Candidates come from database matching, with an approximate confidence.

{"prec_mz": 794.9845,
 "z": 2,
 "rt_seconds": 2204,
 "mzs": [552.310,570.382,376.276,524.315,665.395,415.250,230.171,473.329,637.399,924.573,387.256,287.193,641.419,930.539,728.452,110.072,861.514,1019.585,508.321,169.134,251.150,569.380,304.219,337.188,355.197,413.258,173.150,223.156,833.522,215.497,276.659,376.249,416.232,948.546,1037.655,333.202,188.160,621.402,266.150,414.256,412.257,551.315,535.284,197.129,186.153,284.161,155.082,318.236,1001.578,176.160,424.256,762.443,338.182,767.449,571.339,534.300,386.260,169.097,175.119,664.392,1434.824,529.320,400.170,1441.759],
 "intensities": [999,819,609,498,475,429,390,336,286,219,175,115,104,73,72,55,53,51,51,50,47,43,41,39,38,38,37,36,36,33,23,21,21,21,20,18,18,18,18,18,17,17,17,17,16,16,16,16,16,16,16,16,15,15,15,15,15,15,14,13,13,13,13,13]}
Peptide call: [+229.1629]-GQHLPVSAPPK[+229.1629]
Certainty: 99%
Lower-ranked matches: none
PTMs: a TMT 6/10/11-plex tag on the N-terminus and a TMT 6/10/11-plex tag on K11
Molecular formula: C67[13C]8H123N17[15N]2O18
Precursor error: +2.6 ppm
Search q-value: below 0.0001
Protein's organism: Mus musculus
Observed mass: 1587.954 Da
Order not shown by the fragments: none
Fragment assignments: 110.072 (Imm-H), 169.097 (int. AP), 169.134 (int. PV-CO), 197.129 (int. PV), 223.156 (int. HL-CO), 230.171 (intact tag), 251.150 (int. HL), 266.150 (int. APP), 284.161 (int. PVS), 287.193 (b1), 355.197 (int. PVSA), 376.276 (y1), 387.256 (a2), 415.250 (b2), 473.329 (y2), 524.315 (a3), 534.300 (b3-H2O), 535.284 (b3-NH3), 552.310 (b3), 570.382 (y3), 637.399 (a4), 641.419 (y4), 665.395 (b4), 728.452 (y5), 762.443 (b5), 833.522 (a6), 861.514 (b6), 924.573 (y7), 930.539 (b7-H2O), 948.546 (b7), 1001.578 (b8-H2O), 1019.585 (b8), 1037.655 (y8)

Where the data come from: The sample analysed here came from Mus musculus. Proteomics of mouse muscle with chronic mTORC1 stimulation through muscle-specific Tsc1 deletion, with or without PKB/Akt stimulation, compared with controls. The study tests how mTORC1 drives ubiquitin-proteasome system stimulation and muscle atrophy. Recorded for this sample: material: skeletal muscle. The proteins were cleaved with trypsin. Instrument = Q Exactive HF.